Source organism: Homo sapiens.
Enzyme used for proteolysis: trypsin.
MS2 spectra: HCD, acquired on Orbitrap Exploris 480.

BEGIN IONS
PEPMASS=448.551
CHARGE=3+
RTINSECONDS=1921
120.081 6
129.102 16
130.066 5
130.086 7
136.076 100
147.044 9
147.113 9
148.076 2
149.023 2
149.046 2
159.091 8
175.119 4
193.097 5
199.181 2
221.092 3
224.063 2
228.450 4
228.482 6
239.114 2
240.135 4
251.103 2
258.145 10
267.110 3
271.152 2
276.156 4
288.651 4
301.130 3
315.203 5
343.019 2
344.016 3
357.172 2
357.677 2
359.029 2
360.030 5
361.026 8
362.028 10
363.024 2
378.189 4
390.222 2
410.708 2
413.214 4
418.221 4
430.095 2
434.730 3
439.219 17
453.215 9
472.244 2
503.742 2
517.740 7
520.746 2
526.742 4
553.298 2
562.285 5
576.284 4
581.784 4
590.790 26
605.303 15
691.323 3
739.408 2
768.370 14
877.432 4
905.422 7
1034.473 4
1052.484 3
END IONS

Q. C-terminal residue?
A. The residue is lysine (K).

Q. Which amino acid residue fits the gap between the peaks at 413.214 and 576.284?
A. It works out to 163.070, which fits tyrosine (Y) (residue mass 163.063).

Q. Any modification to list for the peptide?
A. No reportable modification.

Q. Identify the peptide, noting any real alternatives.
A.
  YGYRLDYHEK (very high, 99%)

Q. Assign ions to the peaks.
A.
129.10,y1-H2O
130.07,y2-NH3^2
130.09,y1-NH3
136.08,Imm-Y
147.11,y1
193.10,a2
221.09,b2
239.11,internal HE-CO
258.15,y2-H2O
267.11,internal HE
276.16,y2
301.13,internal YH
413.21,y3
562.29,y8^2
576.28,y4
581.78,y9-H2O^2
590.79,y9^2
768.37,b6

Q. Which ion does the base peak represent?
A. Ion: Imm-Y. m/z: 136.076. Corresponds to the immonium ion of tyrosine.

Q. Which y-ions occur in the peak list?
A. y1, y2, y3, y4, y8 and y9.

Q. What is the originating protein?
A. Ribosome biogenesis protein NSA2 homolog (NSA2, O95478), residues 14 to 23.

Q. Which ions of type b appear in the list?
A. b2 and b6.